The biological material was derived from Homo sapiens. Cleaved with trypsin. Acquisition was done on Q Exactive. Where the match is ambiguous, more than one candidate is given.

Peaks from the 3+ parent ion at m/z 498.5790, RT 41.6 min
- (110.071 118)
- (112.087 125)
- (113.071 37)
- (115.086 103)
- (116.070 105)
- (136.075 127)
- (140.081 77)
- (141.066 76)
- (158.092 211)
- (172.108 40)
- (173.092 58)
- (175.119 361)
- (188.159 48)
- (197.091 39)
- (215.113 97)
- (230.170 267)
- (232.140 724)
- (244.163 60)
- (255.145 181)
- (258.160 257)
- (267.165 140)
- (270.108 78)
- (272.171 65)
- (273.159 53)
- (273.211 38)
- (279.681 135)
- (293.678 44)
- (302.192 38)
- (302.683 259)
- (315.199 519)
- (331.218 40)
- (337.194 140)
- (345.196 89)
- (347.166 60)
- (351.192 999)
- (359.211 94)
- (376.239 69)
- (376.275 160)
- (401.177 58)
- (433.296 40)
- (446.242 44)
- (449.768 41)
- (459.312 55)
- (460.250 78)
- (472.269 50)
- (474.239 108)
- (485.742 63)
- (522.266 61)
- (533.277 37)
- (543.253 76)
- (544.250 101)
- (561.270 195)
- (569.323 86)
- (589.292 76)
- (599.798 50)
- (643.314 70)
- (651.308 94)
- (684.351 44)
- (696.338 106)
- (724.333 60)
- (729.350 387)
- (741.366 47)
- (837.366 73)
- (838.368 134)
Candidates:
1) [TMT6plex]-ERAN[Deamidated]GM[Oxidation]ELDGR (confidence 0.90)
Calculated monoisotopic mass: 1492.7143 Da | Matched intensity: 48% | Neutral mass: 1492.715 Da
Matched peaks:
112.087,immonium R-NH3
158.092,y1-NH3
175.119,y1
215.113,y2-NH3
230.170,tag ion
232.140,y2
258.160,b2++
293.678,b3++
331.218,a1
347.166,y3
351.192,b4++
359.211,b1
460.250,y4
569.323,b3-NH3
589.292,y5
684.351,b4-NH3
729.350,y7-CH4SO
741.366,b5-NH3